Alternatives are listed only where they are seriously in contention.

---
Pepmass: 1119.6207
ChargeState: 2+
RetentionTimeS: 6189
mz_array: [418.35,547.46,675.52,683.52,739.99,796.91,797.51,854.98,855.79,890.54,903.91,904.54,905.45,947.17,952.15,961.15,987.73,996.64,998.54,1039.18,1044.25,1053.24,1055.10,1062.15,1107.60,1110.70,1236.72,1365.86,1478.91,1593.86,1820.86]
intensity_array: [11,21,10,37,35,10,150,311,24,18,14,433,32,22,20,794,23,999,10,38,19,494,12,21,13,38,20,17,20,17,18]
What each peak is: 418.35 [b_1]; 547.46 [b_2]; 739.99 [b_7++]; 797.51 [b_8++]; 854.98 [b_9++]; 904.54 [b_10++]; 961.15 [b_11++]; 987.73 [b_12-H2O++]; 996.64 [b_12++]; 1053.24 [b_13++]; 1110.70 [prec-H2O++]; 1236.72 [b_5]; 1365.86 [b_6]; 1478.91 [b_7]; 1593.86 [b_8]
Peptide: (+304.21)-IEQK(+304.21)EELDDVIALD
Est. probability: 99%
Error: -0.9 ppm
Explained intensity: 91%
Cleavages seen: 11 of 13
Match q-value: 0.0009
Protein match: SUMO-activating enzyme subunit 2 (UBA2, Q9UBT2)
Residues: 627-640
Protein's organism: Homo sapiens
Stretches of unproven order: Q3-E5

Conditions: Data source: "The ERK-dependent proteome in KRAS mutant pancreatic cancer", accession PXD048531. Sample: Homo sapiens. The sample: material: cultured cells; health: pancreatic ductal adenocarcinoma (KRAS mutant); extract: total peptides (global proteome); multiplexed conditions: SCH772984 1 uM vs vehicle (DMSO), 1 h and 24 h; fraction: 8. The proteins were cleaved with trypsin. Instrument used: Orbitrap Fusion Lumos. Fragmentation used: CID. The fragment scans are low resolution (about ±0.5 m/z).